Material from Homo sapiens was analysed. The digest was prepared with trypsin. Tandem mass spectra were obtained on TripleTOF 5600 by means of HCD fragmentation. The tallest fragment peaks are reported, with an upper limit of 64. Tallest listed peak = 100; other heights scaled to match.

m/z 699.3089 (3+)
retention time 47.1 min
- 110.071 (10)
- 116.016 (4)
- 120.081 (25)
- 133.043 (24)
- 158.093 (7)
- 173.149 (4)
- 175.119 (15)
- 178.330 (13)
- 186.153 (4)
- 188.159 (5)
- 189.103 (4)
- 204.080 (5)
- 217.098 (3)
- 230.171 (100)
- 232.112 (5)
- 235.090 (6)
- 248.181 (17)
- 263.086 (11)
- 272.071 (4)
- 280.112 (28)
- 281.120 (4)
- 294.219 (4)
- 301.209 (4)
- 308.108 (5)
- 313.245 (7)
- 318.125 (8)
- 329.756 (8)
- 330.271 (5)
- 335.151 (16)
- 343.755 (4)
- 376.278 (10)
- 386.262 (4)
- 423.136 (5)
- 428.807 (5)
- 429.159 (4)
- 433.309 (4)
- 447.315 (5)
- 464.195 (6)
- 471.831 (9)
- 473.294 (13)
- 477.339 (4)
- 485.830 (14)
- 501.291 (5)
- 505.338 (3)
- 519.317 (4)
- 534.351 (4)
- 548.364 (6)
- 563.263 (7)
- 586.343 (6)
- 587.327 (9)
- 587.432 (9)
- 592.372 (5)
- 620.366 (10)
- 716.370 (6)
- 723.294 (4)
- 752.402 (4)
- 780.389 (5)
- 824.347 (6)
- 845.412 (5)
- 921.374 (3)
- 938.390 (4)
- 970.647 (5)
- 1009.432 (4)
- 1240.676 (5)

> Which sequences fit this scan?
C(cam)FDK(tmt)FC(cam)ANTC(cam)VEC(cam)R (very high, 99%)

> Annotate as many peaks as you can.
175.119 = y1, 335.151 = y2, 464.195 = y3, 563.263 = y4, 723.294 = y5, 824.347 = y6, 938.390 = y7, 1009.432 = y8, 308.108 = b2, 423.136 = b3, 780.389 = b4, 158.093 = y1-NH3, 318.125 = y2-NH3, 133.043 = a1, 280.112 = a2, 752.402 = a4, 620.366 = internal-FDK(tmt), 120.081 = F immonium, 230.171 = cleaved tag

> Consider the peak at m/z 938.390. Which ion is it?
m/z 938.390 is y7: the last 7 residues (NTCVECR), charge 1+.

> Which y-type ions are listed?
y1, y2, y3, y4, y5, y6, y7 and y8.

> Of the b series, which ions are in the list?
b2, b3 and b4.

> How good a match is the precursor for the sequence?
Calc. m/z 699.3055, error +4.9 ppm.